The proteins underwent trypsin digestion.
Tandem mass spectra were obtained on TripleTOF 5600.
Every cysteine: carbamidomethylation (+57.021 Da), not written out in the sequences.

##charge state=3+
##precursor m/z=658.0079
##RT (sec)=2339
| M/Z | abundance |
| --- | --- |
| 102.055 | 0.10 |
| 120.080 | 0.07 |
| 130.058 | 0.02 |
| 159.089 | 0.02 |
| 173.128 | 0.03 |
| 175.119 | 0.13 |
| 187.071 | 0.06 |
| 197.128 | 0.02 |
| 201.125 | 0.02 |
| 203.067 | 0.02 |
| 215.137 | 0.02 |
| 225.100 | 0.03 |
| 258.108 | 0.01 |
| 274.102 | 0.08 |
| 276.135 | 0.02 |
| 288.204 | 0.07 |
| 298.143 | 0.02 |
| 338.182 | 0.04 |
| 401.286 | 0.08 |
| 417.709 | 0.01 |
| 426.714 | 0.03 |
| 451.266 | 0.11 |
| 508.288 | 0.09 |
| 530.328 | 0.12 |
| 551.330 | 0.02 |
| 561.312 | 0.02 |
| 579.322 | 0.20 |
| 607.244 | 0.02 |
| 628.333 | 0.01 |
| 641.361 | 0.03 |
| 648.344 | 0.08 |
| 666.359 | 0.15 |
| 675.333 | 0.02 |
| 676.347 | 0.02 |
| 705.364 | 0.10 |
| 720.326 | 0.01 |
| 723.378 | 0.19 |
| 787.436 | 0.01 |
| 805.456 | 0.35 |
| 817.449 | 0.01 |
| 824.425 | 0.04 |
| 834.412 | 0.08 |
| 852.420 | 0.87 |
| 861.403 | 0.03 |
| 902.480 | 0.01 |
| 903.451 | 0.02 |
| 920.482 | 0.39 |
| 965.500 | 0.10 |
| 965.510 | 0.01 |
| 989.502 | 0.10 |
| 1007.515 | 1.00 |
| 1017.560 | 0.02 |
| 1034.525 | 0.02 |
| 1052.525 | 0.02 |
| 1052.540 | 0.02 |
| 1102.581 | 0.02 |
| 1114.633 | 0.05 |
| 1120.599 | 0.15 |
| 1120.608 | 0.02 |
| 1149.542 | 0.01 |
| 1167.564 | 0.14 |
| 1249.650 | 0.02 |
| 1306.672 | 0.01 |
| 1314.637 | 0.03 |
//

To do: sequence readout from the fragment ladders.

For precursor m/z 658.0079 and charge 3+: neutral mass 1971.002 Da.

y ladder, starting at 19.018 for water plus a proton, read from the C-terminus:
y1 175.119: +156.101 = R
y2 288.204: +113.085 = L/I
y3 401.286: +113.082 = L/I
y4 530.328: +129.042 = E
y6 805.456: +275.128 = a gap that could be F + Q, or K + M(+15.99)
y7 920.482: +115.026 = D
y8 1007.515: +87.033 = S
y9 1120.599: +113.084 = L/I
y10 1249.650: +129.051 = E
y11 1306.672: +57.022 = G
The gap from the last y ion to the whole peptide (MH+) is 665.34, which corresponds to a gap, left open

b series, N-terminal residue first, counted from a proton (1.007):
b2 225.100: +224.093 = a gap that could be H + S
b3 338.182: +113.082 = L/I
b4 451.266: +113.084 = L/I
b5 508.288: +57.022 = G
b6 579.322: +71.034 = A
b7 666.359: +87.037 = S
b8 723.378: +57.019 = G
b9 852.420: +129.042 = E
b10 965.510: +113.090 = L/I
b11 1052.540: +87.030 = S
b12 1167.564: +115.024 = D
b13 1314.637: +147.073 = F

Joining the ladders at b 1314.637 and y 530.328: 128.05 = Q

Putting the steps together: {224.093}LLGASGELSDFQELLR. This is not a full sequence. Mass does not tell L from I, so L stands for either.

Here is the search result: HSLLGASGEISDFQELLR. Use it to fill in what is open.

HS weighs 224.091, for the gap of 224.093.
Whole peptide: calculated 1971.006 Da, measured 1971.002.

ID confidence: near certain, 99%
Fragment assignments: 102.055: Imm-E, 120.080: Imm-F, 173.128: SL-CO internal, 175.119: y1+, 187.071: GE internal, 201.125: SL internal, 203.067: SD internal, 225.100: b2+, 258.108: QE internal, 274.102: SGE internal, 276.135: FQ internal, 288.204: y2+, 338.182: b3+, 401.286: y3+, 417.709: b9-H2O++, 426.714: b9++, 451.266: b4+, 508.288: b5+, 530.328: y4+, 551.330: a6+, 561.312: b6-H2O+, 579.322: b6+, 641.361: y5-NH3+, 648.344: b7-H2O+, 666.359: b7+, 705.364: b8-H2O+, 723.378: b8+, 787.436: y6-H2O+, 805.456: y6+, 824.425: a9+, 834.412: b9-H2O+, 852.420: b9+, 902.480: y7-H2O+, 903.451: y7-NH3+, 920.482: y7+, 965.510: b10+, 989.502: y8-H2O+, 1007.515: y8+, 1034.525: b11-H2O+, 1052.540: b11+, 1102.581: y9-H2O+, 1120.599: y9+, 1149.542: b12-H2O+, 1167.564: b12+, 1249.650: y10+, 1306.672: y11+, 1314.637: b13+